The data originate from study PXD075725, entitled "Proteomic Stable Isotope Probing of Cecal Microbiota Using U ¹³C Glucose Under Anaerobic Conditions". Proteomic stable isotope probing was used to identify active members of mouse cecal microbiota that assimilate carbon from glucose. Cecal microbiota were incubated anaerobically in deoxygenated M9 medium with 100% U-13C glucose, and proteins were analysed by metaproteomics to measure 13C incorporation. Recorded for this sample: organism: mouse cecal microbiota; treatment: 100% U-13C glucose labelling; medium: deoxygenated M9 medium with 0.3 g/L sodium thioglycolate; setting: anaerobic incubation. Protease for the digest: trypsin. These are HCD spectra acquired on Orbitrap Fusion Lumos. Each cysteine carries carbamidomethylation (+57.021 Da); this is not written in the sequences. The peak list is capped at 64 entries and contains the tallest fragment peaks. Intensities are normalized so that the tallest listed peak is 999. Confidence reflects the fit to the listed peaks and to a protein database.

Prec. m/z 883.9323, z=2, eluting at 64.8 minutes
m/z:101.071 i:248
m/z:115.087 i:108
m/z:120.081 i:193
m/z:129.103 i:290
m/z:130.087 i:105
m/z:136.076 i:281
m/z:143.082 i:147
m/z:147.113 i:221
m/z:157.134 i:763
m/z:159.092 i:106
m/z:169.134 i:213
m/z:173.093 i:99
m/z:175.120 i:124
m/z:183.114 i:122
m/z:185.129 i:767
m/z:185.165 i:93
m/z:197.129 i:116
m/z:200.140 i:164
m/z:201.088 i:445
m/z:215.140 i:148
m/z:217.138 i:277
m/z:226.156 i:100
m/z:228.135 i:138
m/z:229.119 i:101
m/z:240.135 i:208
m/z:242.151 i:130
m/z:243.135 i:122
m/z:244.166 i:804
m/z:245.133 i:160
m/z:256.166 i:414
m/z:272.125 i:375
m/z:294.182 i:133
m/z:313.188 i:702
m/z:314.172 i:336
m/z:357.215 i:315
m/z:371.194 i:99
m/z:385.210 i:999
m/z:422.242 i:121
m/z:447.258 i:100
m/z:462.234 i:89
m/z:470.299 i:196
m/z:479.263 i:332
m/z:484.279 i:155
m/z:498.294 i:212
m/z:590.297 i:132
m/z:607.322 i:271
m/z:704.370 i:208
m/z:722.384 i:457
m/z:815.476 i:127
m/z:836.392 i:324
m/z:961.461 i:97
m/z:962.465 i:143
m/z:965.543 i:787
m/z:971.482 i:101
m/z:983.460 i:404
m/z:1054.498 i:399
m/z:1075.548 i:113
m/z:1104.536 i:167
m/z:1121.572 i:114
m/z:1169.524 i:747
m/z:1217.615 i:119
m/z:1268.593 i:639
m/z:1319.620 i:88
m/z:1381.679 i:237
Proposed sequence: ASVEYLDLDQWTAQK (confidence 90%)
Mods: none; Formula: C79H119N19O27; Intensity explained: 11%; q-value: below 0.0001; Residues the ladder does not order: A1-Y5, D7-W11, T12-Q14
Fragment matches:
m/z:101.071 i:248 ion:imm. Q
m/z:115.087 i:108 ion:unassigned
m/z:120.081 i:193 ion:unassigned
m/z:129.103 i:290 ion:y1-H2O
m/z:130.087 i:105 ion:y1-NH3
m/z:136.076 i:281 ion:imm. Y
m/z:143.082 i:147 ion:unassigned
m/z:147.113 i:221 ion:y1
m/z:157.134 i:763 ion:unassigned
m/z:159.092 i:106 ion:imm. W
m/z:169.134 i:213 ion:unassigned
m/z:173.093 i:99 ion:unassigned
m/z:175.120 i:124 ion:unassigned
m/z:183.114 i:122 ion:unassigned
m/z:185.129 i:767 ion:unassigned
m/z:185.165 i:93 ion:unassigned
m/z:197.129 i:116 ion:unassigned
m/z:200.140 i:164 ion:unassigned
m/z:201.088 i:445 ion:unassigned
m/z:215.140 i:148 ion:unassigned
m/z:217.138 i:277 ion:unassigned
m/z:226.156 i:100 ion:unassigned
m/z:228.135 i:138 ion:unassigned
m/z:229.119 i:101 ion:unassigned
m/z:240.135 i:208 ion:b3-H2O
m/z:242.151 i:130 ion:unassigned
m/z:243.135 i:122 ion:unassigned
m/z:244.166 i:804 ion:unassigned
m/z:245.133 i:160 ion:unassigned
m/z:256.166 i:414 ion:unassigned
m/z:272.125 i:375 ion:unassigned
m/z:294.182 i:133 ion:unassigned
m/z:313.188 i:702 ion:unassigned
m/z:314.172 i:336 ion:unassigned
m/z:357.215 i:315 ion:unassigned
m/z:371.194 i:99 ion:unassigned
m/z:385.210 i:999 ion:unassigned
m/z:422.242 i:121 ion:unassigned
m/z:447.258 i:100 ion:y4
m/z:462.234 i:89 ion:unassigned
m/z:470.299 i:196 ion:unassigned
m/z:479.263 i:332 ion:unassigned
m/z:484.279 i:155 ion:unassigned
m/z:498.294 i:212 ion:unassigned
m/z:590.297 i:132 ion:unassigned
m/z:607.322 i:271 ion:unassigned
m/z:704.370 i:208 ion:unassigned
m/z:722.384 i:457 ion:unassigned
m/z:815.476 i:127 ion:unassigned
m/z:836.392 i:324 ion:unassigned
m/z:961.461 i:97 ion:unassigned
m/z:962.465 i:143 ion:unassigned
m/z:965.543 i:787 ion:unassigned
m/z:971.482 i:101 ion:y8-H2O
m/z:983.460 i:404 ion:unassigned
m/z:1054.498 i:399 ion:unassigned
m/z:1075.548 i:113 ion:unassigned
m/z:1104.536 i:167 ion:y9
m/z:1121.572 i:114 ion:unassigned
m/z:1169.524 i:747 ion:unassigned
m/z:1217.615 i:119 ion:y10
m/z:1268.593 i:639 ion:unassigned
m/z:1319.620 i:88 ion:unassigned
m/z:1381.679 i:237 ion:unassigned
Likely interfering peptide: LAAEIVDAFNDQGGAFK, charge 2, m/z 883.44; its peaks: b2 185.129, b3 256.166, y2 294.182, b4 385.210, y4 422.242, y5 479.263, b5 498.294, y6 607.322, y8 836.392, y9 983.460, y10 1054.498, y11 1169.524, y12 1268.593, y13 1381.679